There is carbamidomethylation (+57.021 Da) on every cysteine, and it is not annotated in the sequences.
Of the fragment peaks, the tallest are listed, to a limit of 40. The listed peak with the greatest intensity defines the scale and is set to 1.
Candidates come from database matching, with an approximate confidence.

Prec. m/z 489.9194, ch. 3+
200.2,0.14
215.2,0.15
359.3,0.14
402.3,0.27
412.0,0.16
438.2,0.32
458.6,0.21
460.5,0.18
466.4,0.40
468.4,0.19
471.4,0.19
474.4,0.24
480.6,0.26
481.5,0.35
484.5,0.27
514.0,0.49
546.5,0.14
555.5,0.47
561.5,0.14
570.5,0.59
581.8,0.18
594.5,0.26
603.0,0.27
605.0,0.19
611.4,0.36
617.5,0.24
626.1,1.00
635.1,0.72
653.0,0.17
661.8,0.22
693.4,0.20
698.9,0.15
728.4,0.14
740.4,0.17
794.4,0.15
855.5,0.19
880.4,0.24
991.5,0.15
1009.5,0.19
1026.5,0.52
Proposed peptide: AKELGNDEHDVLK 99%
Formula: C62H102N18O23
Error: -0.1 ppm
Explained intensity: 62%
Ion assignments:
b2: 200.2
y3: 359.3
y12(3+): 466.4
a5: 471.4
y4: 474.4
y9(2+): 514.0
b10-H2O(2+): 546.5
b10(2+): 555.5
y10-H2O(2+): 561.5
y10(2+): 570.5
b11(2+): 605.0
y5: 611.4
y11-H2O(2+): 626.1
y11(2+): 635.1
b12(2+): 661.8
y12(2+): 698.9
b7: 728.4
y6: 740.4
y7: 855.5
y9-NH3: 1009.5
y9: 1026.5

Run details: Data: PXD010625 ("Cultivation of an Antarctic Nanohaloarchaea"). Sample conditions: run type: fraction series; organism: Candidatus Nanohaloarchaeum antarcticus with Halorubrum lacusprofundi (enrichment co-culture); material: cells (whole cell protein extract); extract: SDS-PAGE gel slice, in-gel trypsin digest; fraction: gel slice 52-95 kDa. Proteins were cut into peptides with trypsin. For these measurements the instrument was Orbitrap Fusion Lumos. The fragment scans are low resolution (about ±0.5 m/z).